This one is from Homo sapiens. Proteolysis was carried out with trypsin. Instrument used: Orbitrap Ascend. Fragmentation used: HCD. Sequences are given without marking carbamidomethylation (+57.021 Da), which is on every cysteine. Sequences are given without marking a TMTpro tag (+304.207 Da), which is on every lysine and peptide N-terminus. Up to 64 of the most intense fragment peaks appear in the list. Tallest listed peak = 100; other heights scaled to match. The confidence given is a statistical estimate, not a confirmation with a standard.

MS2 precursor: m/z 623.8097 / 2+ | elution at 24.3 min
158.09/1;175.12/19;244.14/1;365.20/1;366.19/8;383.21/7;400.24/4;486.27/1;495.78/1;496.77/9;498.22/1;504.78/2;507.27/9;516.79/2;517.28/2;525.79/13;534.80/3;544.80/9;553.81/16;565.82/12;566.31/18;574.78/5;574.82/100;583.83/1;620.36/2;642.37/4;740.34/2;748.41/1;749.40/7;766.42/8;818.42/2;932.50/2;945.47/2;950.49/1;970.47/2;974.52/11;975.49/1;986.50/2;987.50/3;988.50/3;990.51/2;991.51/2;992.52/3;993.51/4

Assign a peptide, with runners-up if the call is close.
SDLES(+79.97)RR
Estimated probability: 0.99
Other candidates: none found

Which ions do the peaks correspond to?
y(1) +R = 175.12 | y(3) +S(+79.97)R = 498.22 | y(5) +LE = 740.34 | b(2) +SD = 507.27 | b(3) +L = 620.36 | b(4) +E = 749.40 | y(1)-NH3 = 158.09 | y(3)-H3PO4 = 400.24 | y(5)-H3PO4 = 642.37 | b(5)-H3PO4 = 818.42 | b(6)-H3PO4 = 974.52 | precursor-H3PO4++ = 574.82

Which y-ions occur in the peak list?
y1, y3 and y5.

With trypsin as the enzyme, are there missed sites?
It contains 1, located after R6.

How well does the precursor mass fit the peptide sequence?
Calculated m/z 623.8092 implies an error of +0.7 ppm.